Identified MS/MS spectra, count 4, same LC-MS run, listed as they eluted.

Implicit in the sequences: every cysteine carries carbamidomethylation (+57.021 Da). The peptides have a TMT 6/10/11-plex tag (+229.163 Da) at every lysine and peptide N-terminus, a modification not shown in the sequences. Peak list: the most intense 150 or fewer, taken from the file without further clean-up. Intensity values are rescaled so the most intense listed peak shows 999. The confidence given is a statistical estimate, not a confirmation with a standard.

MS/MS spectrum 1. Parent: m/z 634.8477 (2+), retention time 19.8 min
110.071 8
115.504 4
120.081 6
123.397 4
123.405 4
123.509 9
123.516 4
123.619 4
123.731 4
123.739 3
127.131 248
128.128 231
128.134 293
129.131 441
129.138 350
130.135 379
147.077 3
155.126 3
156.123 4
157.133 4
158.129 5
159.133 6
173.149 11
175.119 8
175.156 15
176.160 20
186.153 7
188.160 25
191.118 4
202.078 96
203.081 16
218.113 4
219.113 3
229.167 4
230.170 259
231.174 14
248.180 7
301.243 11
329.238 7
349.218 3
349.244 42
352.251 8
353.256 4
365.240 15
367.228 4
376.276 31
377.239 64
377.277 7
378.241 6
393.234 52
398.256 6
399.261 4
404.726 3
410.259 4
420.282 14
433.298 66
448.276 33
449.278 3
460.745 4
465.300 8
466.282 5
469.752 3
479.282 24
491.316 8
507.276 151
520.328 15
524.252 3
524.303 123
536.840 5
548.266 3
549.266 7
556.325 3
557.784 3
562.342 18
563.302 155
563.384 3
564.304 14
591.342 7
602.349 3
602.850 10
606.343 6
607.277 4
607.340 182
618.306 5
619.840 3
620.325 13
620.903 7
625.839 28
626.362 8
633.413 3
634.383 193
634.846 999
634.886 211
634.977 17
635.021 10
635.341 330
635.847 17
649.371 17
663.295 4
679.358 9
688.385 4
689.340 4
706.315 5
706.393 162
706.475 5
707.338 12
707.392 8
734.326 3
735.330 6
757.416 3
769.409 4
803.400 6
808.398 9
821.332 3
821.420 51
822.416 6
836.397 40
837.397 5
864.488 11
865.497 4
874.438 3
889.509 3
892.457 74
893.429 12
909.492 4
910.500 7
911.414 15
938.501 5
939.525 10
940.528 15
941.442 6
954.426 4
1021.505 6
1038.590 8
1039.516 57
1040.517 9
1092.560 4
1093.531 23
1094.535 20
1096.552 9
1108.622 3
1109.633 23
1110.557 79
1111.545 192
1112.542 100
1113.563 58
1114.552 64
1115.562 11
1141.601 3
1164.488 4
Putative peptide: FADGSEGK
Confidence in the match: very strong
Other candidates: none close
Backbone bonds with an ion: 7 of 7 | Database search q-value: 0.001
Explained peaks:
m/z 634.846: prec^2
m/z 129.131: reporter
m/z 130.135: reporter
m/z 129.138: reporter
m/z 128.134: reporter
m/z 230.170: whole tag
m/z 127.131: reporter
m/z 128.128: reporter
m/z 706.393: y5
m/z 563.302: b3
m/z 892.457: y7
m/z 433.298: y2
m/z 377.239: b1
m/z 821.420: y6
m/z 349.244: a1
m/z 836.397: b6
m/z 448.276: b2
m/z 376.276: y1
m/z 625.839: prec-H2O^2
m/z 562.342: y3
m/z 649.371: y4
m/z 564.304: b3 iso1
m/z 231.174: whole tag iso1
m/z 420.282: a2
m/z 620.325: b4
m/z 707.392: y5 iso1
m/z 377.277: y1 iso1
m/z 120.081: Imm-F
m/z 378.241: b1 iso1
m/z 837.397: b6 iso1
m/z 688.385: y5-H2O
m/z 689.340: b5-H2O
m/z 449.278: b2 iso1

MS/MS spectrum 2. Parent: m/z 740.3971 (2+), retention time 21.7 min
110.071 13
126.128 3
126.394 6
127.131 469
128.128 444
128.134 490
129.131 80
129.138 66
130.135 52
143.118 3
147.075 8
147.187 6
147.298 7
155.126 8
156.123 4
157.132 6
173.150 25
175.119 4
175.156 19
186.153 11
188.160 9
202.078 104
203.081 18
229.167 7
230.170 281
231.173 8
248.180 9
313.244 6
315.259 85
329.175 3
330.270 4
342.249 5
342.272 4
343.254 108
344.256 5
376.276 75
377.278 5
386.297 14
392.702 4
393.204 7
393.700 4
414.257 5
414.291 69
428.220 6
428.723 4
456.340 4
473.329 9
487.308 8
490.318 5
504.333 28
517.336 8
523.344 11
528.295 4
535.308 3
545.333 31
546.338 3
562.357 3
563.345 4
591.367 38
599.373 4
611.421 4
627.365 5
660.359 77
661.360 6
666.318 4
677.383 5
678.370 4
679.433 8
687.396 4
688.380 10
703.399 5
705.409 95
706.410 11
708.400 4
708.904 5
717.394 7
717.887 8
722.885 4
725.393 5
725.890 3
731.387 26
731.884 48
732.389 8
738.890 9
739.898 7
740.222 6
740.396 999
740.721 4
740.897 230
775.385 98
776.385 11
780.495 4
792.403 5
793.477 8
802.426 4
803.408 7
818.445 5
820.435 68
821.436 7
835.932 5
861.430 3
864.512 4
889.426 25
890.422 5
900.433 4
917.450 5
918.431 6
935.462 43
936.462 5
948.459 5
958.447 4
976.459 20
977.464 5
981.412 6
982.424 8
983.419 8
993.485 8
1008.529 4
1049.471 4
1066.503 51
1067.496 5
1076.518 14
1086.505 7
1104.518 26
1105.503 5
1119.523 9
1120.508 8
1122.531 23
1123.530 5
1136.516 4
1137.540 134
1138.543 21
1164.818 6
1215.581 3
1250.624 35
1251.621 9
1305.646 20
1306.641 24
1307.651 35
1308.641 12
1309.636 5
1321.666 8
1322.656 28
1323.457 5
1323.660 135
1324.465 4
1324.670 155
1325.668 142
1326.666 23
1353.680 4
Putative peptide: IAMDDNSQK
Confidence in the match: very strong
Other candidates: none close
Backbone bonds with an ion: 8 of 8 | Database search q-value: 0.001
Explained peaks:
m/z 740.396: prec^2
m/z 128.134: reporter
m/z 127.131: reporter
m/z 128.128: reporter
m/z 230.170: whole tag
m/z 740.897: prec^2 iso1
m/z 1137.540: y8
m/z 343.254: b1
m/z 775.385: b5
m/z 705.409: y4
m/z 315.259: a1
m/z 129.131: reporter
m/z 660.359: b4
m/z 376.276: y1
m/z 414.291: b2
m/z 820.435: y5
m/z 129.138: reporter
m/z 130.135: reporter
m/z 1066.503: y7
m/z 731.884: prec-NH3^2
m/z 935.462: y6
m/z 591.367: y3
m/z 545.333: b3
m/z 504.333: y2
m/z 731.387: prec-H2O^2
m/z 1104.518: b8
m/z 889.426: b6
m/z 1138.543: y8 iso1
m/z 976.459: b7
m/z 386.297: a2
m/z 1076.518: a8
m/z 776.385: b5 iso1
m/z 706.410: y4 iso1
m/z 688.380: y4-NH3
m/z 1119.523: y8-H2O
m/z 732.389: prec-NH3^2 iso1
m/z 517.336: a3
m/z 231.173: whole tag iso1
m/z 1120.508: y8-NH3
m/z 487.308: y2-NH3
m/z 821.436: y5 iso1
m/z 1086.505: b8-H2O
m/z 803.408: y5-NH3
m/z 918.431: y6-NH3
m/z 661.360: b4 iso1
m/z 377.278: y1 iso1
m/z 936.462: y6 iso1
m/z 344.256: b1 iso1
m/z 948.459: a7
m/z 977.464: b7 iso1
m/z 917.450: y6-H2O
m/z 890.422: b6 iso1
m/z 687.396: y4-H2O
m/z 802.426: y5-H2O
m/z 1049.471: y7-NH3
m/z 958.447: b7-H2O
m/z 126.128: reporter
m/z 546.338: b3 iso1
m/z 861.430: a6

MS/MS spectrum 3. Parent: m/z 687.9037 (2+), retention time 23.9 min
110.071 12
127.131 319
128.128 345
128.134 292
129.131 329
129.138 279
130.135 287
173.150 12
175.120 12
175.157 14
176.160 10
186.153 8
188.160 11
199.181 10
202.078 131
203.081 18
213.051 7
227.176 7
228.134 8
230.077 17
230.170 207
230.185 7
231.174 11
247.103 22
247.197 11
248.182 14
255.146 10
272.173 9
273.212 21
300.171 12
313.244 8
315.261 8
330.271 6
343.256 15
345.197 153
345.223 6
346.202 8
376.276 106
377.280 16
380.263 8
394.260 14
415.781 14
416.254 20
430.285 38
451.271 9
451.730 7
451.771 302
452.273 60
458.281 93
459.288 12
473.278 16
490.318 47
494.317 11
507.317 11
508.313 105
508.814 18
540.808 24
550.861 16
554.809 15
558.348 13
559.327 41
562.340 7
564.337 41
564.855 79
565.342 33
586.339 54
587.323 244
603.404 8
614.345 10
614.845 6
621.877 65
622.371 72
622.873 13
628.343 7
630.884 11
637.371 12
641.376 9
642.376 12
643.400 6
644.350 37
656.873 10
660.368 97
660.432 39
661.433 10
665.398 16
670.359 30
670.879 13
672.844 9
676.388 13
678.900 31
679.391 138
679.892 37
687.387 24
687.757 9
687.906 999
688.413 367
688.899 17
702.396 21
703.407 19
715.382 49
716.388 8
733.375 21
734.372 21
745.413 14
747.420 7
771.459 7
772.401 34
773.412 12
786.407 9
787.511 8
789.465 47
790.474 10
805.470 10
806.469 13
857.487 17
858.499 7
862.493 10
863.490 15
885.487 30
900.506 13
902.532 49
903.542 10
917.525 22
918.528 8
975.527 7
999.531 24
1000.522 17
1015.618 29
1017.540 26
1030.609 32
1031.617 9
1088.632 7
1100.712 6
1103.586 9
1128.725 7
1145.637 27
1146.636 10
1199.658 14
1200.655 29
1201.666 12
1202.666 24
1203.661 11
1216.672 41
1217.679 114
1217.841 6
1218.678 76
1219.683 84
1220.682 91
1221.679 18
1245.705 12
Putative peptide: DLQEGINK
Confidence in the match: very strong
Other candidates: none close
Backbone bonds with an ion: 7 of 7 | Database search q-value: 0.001
Explained peaks:
m/z 687.906: prec^2
m/z 688.413: prec^2 iso1
m/z 128.128: reporter
m/z 129.131: reporter
m/z 127.131: reporter
m/z 128.134: reporter
m/z 130.135: reporter
m/z 129.138: reporter
m/z 230.170: whole tag
m/z 345.197: b1
m/z 679.391: prec-NH3^2
m/z 376.276: y1
m/z 458.281: b2
m/z 586.339: b3
m/z 715.382: b4
m/z 789.465: y5
m/z 490.318: y2
m/z 430.285: a2
m/z 679.892: prec-NH3^2 iso1
m/z 772.401: b5
m/z 1030.609: y7
m/z 678.900: prec-H2O^2
m/z 885.487: b6
m/z 687.387: a4
m/z 999.531: b7
m/z 917.525: y6
m/z 857.487: a6
m/z 377.280: y1 iso1
m/z 900.506: y6-NH3
m/z 558.348: a3
m/z 459.288: b2 iso1
m/z 231.174: whole tag iso1
m/z 790.474: y5 iso1
m/z 1031.617: y7 iso1
m/z 918.528: y6 iso1
m/z 716.388: b4 iso1
m/z 603.404: y3
m/z 346.202: b1 iso1
m/z 771.459: y5-H2O
m/z 643.400: y4-NH3

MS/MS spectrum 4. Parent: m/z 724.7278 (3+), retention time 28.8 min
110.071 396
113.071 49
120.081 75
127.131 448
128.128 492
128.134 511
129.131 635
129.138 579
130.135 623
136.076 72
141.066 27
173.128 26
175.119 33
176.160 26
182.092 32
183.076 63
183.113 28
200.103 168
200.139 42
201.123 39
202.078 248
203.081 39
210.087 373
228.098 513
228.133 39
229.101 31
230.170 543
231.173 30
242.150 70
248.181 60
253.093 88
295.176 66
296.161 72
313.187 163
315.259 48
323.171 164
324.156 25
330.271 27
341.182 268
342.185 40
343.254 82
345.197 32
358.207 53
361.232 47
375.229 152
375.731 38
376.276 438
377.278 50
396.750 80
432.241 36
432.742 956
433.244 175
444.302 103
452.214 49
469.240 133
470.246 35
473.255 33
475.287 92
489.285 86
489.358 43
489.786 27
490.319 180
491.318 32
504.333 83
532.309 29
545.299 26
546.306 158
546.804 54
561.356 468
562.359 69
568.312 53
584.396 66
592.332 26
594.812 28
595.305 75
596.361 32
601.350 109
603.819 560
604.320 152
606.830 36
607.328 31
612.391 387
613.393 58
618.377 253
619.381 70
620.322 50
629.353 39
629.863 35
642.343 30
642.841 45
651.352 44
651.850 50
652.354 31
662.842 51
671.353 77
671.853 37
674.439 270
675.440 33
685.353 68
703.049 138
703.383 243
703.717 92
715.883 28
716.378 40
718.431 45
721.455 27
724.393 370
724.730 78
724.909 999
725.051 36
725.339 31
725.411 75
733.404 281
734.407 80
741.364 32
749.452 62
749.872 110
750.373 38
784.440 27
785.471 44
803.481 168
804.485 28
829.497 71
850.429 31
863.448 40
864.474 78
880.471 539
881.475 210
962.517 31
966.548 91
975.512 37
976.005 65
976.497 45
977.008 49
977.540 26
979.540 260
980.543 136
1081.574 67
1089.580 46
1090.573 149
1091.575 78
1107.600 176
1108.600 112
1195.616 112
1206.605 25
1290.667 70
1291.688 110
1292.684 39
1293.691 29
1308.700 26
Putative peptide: ITPAHDINDYEIGQK
Confidence in the match: very strong
Other candidates: none close
Backbone bonds with an ion: 13 of 14 | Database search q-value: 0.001
Explained peaks:
m/z 432.742: b6^2
m/z 129.131: reporter
m/z 130.135: reporter
m/z 129.138: reporter
m/z 603.819: b9^2
m/z 230.170: whole tag
m/z 128.134: reporter
m/z 128.128: reporter
m/z 561.356: y3
m/z 127.131: reporter
m/z 376.276: y1
m/z 110.071: Imm-H
m/z 612.391: b4
m/z 674.439: y4
m/z 433.244: b6^2 iso1
m/z 803.481: y5
m/z 546.306: b8^2
m/z 604.320: b9^2 iso1
m/z 375.229: b5^2
m/z 1195.616: y8
m/z 749.872: b11^2
m/z 444.302: b2
m/z 966.548: y6
m/z 253.093: int. HD
m/z 489.285: b7^2
m/z 504.333: y2
m/z 343.254: b1
m/z 724.730: prec^3
m/z 864.474: b6
m/z 595.305: b9-NH3^2
m/z 136.076: Imm-Y
m/z 562.359: y3 iso1
m/z 685.353: b10^2
m/z 1081.574: y7
m/z 584.396: a4
m/z 749.452: b5
m/z 613.393: b4 iso1
m/z 546.804: b8^2 iso1
m/z 377.278: y1 iso1
m/z 315.259: a1
m/z 785.471: y5-H2O
m/z 200.139: int. IN-CO
m/z 228.133: int. IN
m/z 750.373: b11^2 iso1
m/z 375.731: b5^2 iso1
m/z 675.440: y4 iso1
m/z 741.364: b11-NH3^2
m/z 231.173: whole tag iso1
m/z 594.812: b9-H2O^2
m/z 804.485: y5 iso1
m/z 721.455: a5
m/z 489.786: b7^2 iso1
m/z 1308.700: y9

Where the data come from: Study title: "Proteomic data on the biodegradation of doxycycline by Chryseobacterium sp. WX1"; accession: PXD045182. Sample: Chryseobacterium sp. P567. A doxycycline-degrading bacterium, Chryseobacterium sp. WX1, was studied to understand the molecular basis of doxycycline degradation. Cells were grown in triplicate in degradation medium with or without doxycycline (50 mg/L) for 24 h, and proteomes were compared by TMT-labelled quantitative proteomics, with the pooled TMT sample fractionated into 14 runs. Sample conditions: strain: WX1; material: cells; time: 24 h; medium: doxycycline degradation medium. The digesting enzyme was trypsin. The fragmentation method was HCD, and the measurements were made on Orbitrap Exploris 480.